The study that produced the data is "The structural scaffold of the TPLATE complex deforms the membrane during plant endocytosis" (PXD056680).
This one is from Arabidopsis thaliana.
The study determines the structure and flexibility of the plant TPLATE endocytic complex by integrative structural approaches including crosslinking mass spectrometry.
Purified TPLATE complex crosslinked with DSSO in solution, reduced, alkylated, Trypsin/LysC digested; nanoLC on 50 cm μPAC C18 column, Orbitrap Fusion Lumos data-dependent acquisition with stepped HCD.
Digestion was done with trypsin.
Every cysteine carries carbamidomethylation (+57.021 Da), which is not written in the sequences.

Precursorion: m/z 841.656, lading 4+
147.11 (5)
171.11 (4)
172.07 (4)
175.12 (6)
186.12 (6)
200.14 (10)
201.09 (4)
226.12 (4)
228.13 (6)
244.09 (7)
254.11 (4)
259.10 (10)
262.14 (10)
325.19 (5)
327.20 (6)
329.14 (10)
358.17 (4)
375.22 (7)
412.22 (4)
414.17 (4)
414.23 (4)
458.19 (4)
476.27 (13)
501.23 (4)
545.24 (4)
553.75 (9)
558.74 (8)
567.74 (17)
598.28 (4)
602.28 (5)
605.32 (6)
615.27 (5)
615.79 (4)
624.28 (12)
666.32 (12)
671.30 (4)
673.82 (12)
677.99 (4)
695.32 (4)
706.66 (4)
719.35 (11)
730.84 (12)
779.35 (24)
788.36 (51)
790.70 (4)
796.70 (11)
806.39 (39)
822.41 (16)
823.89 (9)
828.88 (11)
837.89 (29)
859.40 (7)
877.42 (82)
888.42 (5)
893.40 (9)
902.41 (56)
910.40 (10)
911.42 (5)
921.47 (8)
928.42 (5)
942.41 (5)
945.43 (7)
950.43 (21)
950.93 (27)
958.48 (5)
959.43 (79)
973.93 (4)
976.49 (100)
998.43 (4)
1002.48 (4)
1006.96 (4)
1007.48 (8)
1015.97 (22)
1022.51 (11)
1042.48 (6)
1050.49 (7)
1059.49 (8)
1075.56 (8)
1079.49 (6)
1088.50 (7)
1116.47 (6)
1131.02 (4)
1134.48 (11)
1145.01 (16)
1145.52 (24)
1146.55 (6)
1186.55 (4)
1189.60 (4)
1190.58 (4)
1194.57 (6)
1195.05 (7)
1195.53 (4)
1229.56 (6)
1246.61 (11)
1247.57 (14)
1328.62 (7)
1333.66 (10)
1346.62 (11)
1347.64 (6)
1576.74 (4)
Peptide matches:
1) EAAGISHEDSHIVNDVENISGNVVASNETLDK: confident, 99%
Elemental formula: C139H223N41O56
Matched intensity: 80%
Cleavages seen: 25 of 31
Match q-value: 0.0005
Neutral mass: 3362.595 Da
Assignments:
m/z 147.11: y1+
m/z 171.11: int GI
m/z 172.07: int GN
m/z 200.14: int NI-CO
m/z 201.09: b2+
m/z 228.13: int NI
m/z 244.09: int EN
m/z 254.11: b3-H2O+
m/z 259.10: int SGN
m/z 262.14: y2+
m/z 327.20: int IVN
m/z 329.14: b4+
m/z 358.17: int SGNV
m/z 375.22: y3+
m/z 458.19: int NDVE
m/z 476.27: y4+
m/z 558.74: b11-H2O++
m/z 567.74: b11++
m/z 605.32: y5+
m/z 615.27: b12-H2O++
m/z 624.28: b12++
m/z 666.32: b7+
m/z 673.82: b13++
m/z 706.66: b20+++
m/z 719.35: y6+
m/z 730.84: b14++
m/z 779.35: b15-H2O++
m/z 788.36: b15++
m/z 796.70: b23+++
m/z 806.39: y7+
m/z 828.88: b16-H2O++
m/z 837.89: b16++
m/z 877.42: y8+
m/z 893.40: b17-H2O++
m/z 902.41: b17++
m/z 910.40: b9+
m/z 950.43: b18-H2O++
m/z 950.93: b18-NH3++
m/z 958.48: y9-H2O+
m/z 959.43: b18++
m/z 976.49: y9+
m/z 1006.96: b19-H2O++
m/z 1015.97: b19++
m/z 1050.49: b20-H2O++
m/z 1059.49: b20++
m/z 1075.56: y10+
m/z 1079.49: b21-NH3++
m/z 1116.47: b11-H2O+
m/z 1134.48: b11+
m/z 1145.01: b22++
m/z 1145.52: b22++ M+1
m/z 1189.60: y11+
m/z 1229.56: b12-H2O+
m/z 1246.61: y12+
m/z 1247.57: b12+
m/z 1328.62: b13-H2O+
m/z 1333.66: y13+
m/z 1346.62: b13+